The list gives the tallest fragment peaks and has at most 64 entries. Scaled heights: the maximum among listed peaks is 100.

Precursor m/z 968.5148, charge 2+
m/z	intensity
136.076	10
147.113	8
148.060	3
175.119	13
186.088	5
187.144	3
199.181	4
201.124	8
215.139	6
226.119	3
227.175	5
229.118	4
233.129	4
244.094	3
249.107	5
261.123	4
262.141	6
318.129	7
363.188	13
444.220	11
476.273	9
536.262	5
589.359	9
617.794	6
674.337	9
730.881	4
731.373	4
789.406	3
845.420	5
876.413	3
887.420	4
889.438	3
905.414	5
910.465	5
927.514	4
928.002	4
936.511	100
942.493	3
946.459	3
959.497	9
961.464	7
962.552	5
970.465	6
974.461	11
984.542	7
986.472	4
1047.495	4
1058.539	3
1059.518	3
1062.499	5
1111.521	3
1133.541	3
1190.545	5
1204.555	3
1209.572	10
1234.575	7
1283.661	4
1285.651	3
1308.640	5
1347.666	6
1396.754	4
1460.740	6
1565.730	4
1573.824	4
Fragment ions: 147.113 is y1 +K; 262.141 is y2 +D; 363.188 is y3 +T; 476.273 is y4 +L; 589.359 is y5 +L; 962.552 is y8 +PYI; 845.420 is b7; 974.461 is b8 +E; 536.262 is b9²⁺ +P; 1234.575 is b10 +Y; 617.794 is b10²⁺; 1347.666 is b11 +I; 674.337 is b11²⁺; 1460.740 is b12 +L; 730.881 is b12²⁺; 1573.824 is b13 +L; 910.465 is b8-CH4SO; 1283.661 is b11-CH4SO; 1396.754 is b12-CH4SO; 936.511 is p-CH4SO²⁺; 959.497 is p-H2O²⁺; 136.076 is immonium Y
Top hit: RM(ox)EAVLEEPYILLTDK
Match probability: 99%
Monoisotopic mass: 1935.0023 Da
Backbone bonds with an ion: 9 of 15
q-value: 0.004
Neutral mass: 1935.015 Da
Peptide ends: one end was not made by the enzyme
Residues whose order the peaks leave open: R1-E7

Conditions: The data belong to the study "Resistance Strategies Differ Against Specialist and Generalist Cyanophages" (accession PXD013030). The sample: organism: Synechococcus; treatment: cyanophage infection. The proteins underwent trypsin digestion. MS2 spectra: HCD, acquired on Q Exactive.